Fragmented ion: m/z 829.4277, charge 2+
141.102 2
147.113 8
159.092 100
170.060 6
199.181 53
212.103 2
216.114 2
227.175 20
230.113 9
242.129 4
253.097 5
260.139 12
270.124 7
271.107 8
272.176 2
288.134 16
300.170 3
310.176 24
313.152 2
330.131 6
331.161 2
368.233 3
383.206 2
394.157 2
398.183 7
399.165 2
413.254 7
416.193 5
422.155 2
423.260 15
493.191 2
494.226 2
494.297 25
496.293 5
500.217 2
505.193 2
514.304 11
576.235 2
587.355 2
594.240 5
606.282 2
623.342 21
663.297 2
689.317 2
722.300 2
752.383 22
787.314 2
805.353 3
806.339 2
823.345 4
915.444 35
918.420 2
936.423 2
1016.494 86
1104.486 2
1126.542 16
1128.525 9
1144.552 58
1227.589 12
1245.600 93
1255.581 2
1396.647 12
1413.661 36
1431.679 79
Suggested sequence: LIWTQTYEEALYK
Confidence: 0.99
PTMs: none
Molecular formula: C79H116N16O23
Precursor mass error: +0.6 ppm
Backbone bonds with an ion: 11 of 12
Source protein: Anterior gradient protein 2 homolog (AGR2, O95994)
Protein's organism: Homo sapiens
Fragment annotation: y1 (147.113), imm. W (159.092), a2 (199.181), internal TQ-H2O (212.103), b2 (227.175), internal TQ (230.113), internal WT-CO (260.139), internal WT-H2O (270.124), internal IW-CO (272.176), internal WT (288.134), internal IW (300.170), y2 (310.176), internal TQT-H2O (313.152), internal EEA (330.131), internal TQT (331.161), internal WTQ-H2O (398.183), b3 (413.254), internal WTQ (416.193), internal YEE (422.155), y3 (423.260), internal YEEA (493.191), internal TQTY (494.226), y4 (494.297), b4-H2O (496.293), b4 (514.304), y5 (623.342), y6 (752.383), y7 (915.444), y8 (1016.494), y9-H2O (1126.542), y9 (1144.552), y10-H2O (1227.589), y10 (1245.600), y11-H2O (1413.661), y11 (1431.679)

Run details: The analysed material came from Homo sapiens. The sample: strain: LS174T; material: colon epithelial cell line. For digestion, trypsin was used. Tandem mass spectra were obtained on Q Exactive. Note that fragments of known charge are reported as if singly charged.